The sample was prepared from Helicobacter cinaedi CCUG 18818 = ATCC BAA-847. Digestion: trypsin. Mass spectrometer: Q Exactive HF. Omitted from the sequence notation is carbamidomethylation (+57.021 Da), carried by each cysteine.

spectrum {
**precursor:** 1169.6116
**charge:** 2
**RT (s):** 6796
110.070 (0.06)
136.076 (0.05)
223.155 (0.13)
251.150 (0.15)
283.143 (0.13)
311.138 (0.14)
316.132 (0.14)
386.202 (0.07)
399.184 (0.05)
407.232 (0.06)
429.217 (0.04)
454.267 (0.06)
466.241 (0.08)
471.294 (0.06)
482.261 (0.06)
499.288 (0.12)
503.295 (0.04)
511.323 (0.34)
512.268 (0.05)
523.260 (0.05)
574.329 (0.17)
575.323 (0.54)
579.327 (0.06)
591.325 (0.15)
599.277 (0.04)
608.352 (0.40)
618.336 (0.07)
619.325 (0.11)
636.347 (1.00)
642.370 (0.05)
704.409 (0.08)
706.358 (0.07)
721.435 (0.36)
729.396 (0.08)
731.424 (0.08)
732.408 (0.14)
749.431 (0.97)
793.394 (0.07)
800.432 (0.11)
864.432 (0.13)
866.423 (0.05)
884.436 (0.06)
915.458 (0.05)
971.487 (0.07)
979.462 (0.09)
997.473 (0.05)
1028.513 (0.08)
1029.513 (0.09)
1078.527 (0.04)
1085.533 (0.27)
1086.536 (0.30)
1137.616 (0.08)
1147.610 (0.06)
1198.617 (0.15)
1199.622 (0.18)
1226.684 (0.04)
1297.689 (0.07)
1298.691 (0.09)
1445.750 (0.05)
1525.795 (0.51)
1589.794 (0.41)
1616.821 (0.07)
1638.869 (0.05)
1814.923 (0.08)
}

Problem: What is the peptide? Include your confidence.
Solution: GITNLHIPSDVIVDASMPAM(+15.99)LK - 99%

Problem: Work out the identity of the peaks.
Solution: Imm-H 110.070 | int. LH-CO 223.155 | int. LH 251.150 | int. SMP 316.132 | b4+ 386.202 | int. PSDV 399.184 | y3+ 407.232 | int. PAM(+15.99)L 429.217 | int. TNLH 466.241 | a5+ 471.294 | b5-NH3+ 482.261 | b5+ 499.288 | y5-CH4SO+ 511.323 | int. PSDVI 512.268 | y5+ 575.323 | a6+ 608.352 | b6-H2O+ 618.336 | b6-NH3+ 619.325 | b6+ 636.347 | y6+ 706.358 | a7+ 721.435 | y7-CH4SO+ 729.396 | b7-H2O+ 731.424 | b7-NH3+ 732.408 | b7+ 749.431 | y7+ 793.394 | y8-CH4SO+ 800.432 | y8+ 864.432 | y9-CH4SO+ 915.458 | y9+ 979.462 | y10+ 1078.527 | prec-CH4SO++ 1137.616 | b11+ 1147.610 | y12-CH4SO+ 1226.684 | y15-CH4SO+ 1525.795 | y15+ 1589.794 | y16-CH4SO+ 1638.869
Another precursor seems to contribute: YFVNPTGNFVIGGPQGDAGLTGR, 2+, precursor 1169.08. Ions: b2+ 311.138 | y5+ 503.295 | y6+ 574.329 | y10+ 971.487 | y11+ 1028.513 | y12+ 1085.533 | y13+ 1198.617 | y14+ 1297.689